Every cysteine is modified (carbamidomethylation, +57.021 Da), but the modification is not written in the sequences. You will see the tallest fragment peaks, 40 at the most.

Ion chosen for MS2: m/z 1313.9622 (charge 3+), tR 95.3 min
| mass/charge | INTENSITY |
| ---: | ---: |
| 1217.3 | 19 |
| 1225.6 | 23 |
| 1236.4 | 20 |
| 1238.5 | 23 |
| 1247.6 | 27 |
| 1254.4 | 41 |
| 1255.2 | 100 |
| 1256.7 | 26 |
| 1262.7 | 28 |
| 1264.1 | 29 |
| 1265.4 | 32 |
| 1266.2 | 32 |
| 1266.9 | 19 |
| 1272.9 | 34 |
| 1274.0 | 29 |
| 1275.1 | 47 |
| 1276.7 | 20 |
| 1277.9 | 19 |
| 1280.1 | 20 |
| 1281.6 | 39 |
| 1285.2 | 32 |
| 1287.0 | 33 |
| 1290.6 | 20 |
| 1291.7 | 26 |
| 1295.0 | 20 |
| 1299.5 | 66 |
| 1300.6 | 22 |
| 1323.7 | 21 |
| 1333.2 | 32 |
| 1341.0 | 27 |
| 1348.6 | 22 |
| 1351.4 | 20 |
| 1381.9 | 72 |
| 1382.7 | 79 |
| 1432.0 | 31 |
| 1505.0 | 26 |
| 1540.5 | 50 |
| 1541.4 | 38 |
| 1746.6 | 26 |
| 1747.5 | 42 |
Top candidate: IGYNPDTVAFVPISGWNGDNMLEPSANMPWFKGWK via the M+1 peak (prob. 0.55)
Fragment annotation: 1351.4 is y11; 1276.7 is y22++; 1333.2 is y23++; 1381.9 is y24++; 1505.0 is y26++; 1540.5 is y27++; 1746.6 is y31++; 1295.0 is b24++; 1247.6 is y10-NH3; 1256.7 is b12-H2O

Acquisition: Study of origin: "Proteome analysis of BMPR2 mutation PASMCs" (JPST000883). Taxonomy: Mus musculus. Recorded for this sample: material: pulmonary artery smooth muscle cells; genotype: BMPR2 mutant, PERK conditional knockout; treatment: hypoxia. Proteolytic enzyme: trypsin. Acquisition was done on Orbitrap Fusion ETD. Low-resolution MS/MS; allow 0.5 m/z on fragment masses.